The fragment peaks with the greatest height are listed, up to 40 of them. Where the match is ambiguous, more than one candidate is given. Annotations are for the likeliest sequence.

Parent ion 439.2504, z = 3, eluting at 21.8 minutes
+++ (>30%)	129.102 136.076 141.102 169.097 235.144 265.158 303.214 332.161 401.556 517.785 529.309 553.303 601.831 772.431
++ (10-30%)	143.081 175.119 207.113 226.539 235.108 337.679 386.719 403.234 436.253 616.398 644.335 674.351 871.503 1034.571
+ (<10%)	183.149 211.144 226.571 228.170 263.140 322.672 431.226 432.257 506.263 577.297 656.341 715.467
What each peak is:
mz,ion
175.119,y1 +R
303.214,y2 +K
432.257,y3 +E
529.309,y4 +P
265.158,y4++
644.335,y5 +D
322.672,y5++
772.431,y6 +K
386.719,y6++
871.503,y7 +V
436.253,y7++
1034.571,y8 +Y
517.785,y8++
553.303,y9++ +A
601.831,y10++ +P
401.556,y10+++
211.144,b2 +IP
183.149,a2
141.102,internal-PA-CO
169.097,internal-PA
207.113,internal-AY-CO
228.170,internal-VK
235.108,internal-AY
235.144,internal-YV-CO
263.140,internal-YV
332.161,internal-PAY
431.226,internal-PAYV
506.263,internal-YVKD
674.351,internal-PAYVKD
136.076,Y immonium
First choice: IPAYVKDPEKR [firm]
Modifications: none; Chemical formula: C60H98N16O17; Monoisotopic mass: 1314.7296 Da; Precursor error: -0.2 ppm; Bond coverage: 10 of 10; Species: Fervidobacterium pennivorans; Precursor neutral mass: 1314.729 Da; Order taken from the database: none

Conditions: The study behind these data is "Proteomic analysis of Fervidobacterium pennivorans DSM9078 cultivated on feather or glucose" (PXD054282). Source species: Fervidobacterium pennivorans DSM 9078. The peptides result from digestion with trypsin. Acquisition instrument: Orbitrap Exploris 480.